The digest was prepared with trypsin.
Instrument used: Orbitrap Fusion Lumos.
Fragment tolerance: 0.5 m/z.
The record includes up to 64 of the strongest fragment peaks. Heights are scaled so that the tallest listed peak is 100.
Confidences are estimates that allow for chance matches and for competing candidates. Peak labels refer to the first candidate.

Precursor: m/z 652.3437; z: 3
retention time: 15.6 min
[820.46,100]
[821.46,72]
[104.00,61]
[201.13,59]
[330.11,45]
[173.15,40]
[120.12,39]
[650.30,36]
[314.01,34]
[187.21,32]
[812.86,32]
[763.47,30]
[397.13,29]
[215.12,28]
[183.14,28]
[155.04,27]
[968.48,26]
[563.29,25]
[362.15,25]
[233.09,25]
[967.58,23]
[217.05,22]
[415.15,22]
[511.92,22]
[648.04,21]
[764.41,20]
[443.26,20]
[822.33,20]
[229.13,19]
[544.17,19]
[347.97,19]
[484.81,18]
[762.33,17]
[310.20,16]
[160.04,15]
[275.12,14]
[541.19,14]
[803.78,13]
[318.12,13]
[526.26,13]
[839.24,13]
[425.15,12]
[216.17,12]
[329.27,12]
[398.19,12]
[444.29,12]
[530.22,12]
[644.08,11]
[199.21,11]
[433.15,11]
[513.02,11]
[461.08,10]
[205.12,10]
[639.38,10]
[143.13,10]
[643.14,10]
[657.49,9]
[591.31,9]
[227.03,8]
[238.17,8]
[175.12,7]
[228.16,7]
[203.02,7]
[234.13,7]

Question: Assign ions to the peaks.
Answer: [(275.12, "y2 +KK"), (362.15, "y3 +S"), (563.29, "y5 +SN"), (650.30, "y6 +S"), (763.47, "y7 +L"), (820.46, "y8 +G"), (967.58, "y9 +F"), (591.31, "y11++ +TL"), (648.04, "y12++ +I"), (812.86, "y15++ +TDI"), (201.13, "b2 +EA"), (433.15, "b4 +MT"), (183.14, "b2-H2O"), (415.15, "b4-H2O"), (530.22, "b5-H2O"), (173.15, "a2"), (104.00, "Imm-M"), (120.12, "Imm-F")]

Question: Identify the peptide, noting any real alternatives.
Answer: EAMTDIITLFGLSSNSKK
Confidence: 0.99
Close rivals: none found

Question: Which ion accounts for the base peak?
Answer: m/z 820.46 is y8: the last 8 residues (GLSSNSKK), charge 1+.